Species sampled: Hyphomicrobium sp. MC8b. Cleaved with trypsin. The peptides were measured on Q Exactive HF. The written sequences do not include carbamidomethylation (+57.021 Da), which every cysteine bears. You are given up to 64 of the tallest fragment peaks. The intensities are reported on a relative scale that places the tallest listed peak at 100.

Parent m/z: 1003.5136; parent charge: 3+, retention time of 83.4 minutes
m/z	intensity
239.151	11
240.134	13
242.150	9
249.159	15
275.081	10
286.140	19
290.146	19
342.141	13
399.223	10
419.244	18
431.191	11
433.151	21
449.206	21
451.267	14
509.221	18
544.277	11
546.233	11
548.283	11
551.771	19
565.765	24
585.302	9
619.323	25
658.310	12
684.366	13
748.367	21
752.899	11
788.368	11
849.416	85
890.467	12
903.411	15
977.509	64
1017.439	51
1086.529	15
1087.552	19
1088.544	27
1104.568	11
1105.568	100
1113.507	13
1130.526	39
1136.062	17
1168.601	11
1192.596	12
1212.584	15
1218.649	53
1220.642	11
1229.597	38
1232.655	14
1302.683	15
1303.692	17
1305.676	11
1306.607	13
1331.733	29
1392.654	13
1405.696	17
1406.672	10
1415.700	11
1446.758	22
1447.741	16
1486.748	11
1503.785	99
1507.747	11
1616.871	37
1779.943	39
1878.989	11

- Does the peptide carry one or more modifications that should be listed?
  Negative.

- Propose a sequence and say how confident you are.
  SANCLKNDNIVYIGDLIQKTEAEMLR
Posterior probability: 99%
Not ruled out: none found

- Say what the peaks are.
  internal-IQ 242.150 | internal-NC 275.081 | internal-IGD 286.140 | internal-IGDL 399.223 | y3 419.244 | b4 433.151 | internal-YIGD 449.206 | b9^2 509.221 | y9-H2O^2 544.277 | b5 546.233 | y4 548.283 | b10^2 565.765 | y5 619.323 | y6 748.367 | b7 788.368 | y7 849.416 | y15^2 890.467 | b8 903.411 | y8 977.509 | b9 1017.439 | y9-H2O 1087.552 | y9-NH3 1088.544 | y9 1105.568 | b10-NH3 1113.507 | b10 1130.526 | b11-NH3 1212.584 | y10 1218.649 | b11 1229.597 | y11 1331.733 | b12 1392.654 | y12 1446.758 | y13-NH3 1486.748 | y13 1503.785 | y14 1616.871 | y15 1779.943 | y16 1878.989

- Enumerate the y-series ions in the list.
  y3, y4, y5, y6, y7, y8, y9, y10, y11, y12, y13, y14, y15 and y16.

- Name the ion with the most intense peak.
  The ion y9 gives the peak at m/z 1105.568; it corresponds to the last 9 residues (QKTEAEMLR), charge 1+.

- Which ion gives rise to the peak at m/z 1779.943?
  Assignment for m/z 1779.943: y15, i.e. the last 15 residues (YIGDLIQKTEAEMLR), charge 1+.

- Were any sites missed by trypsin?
  2, located after K6 and K19.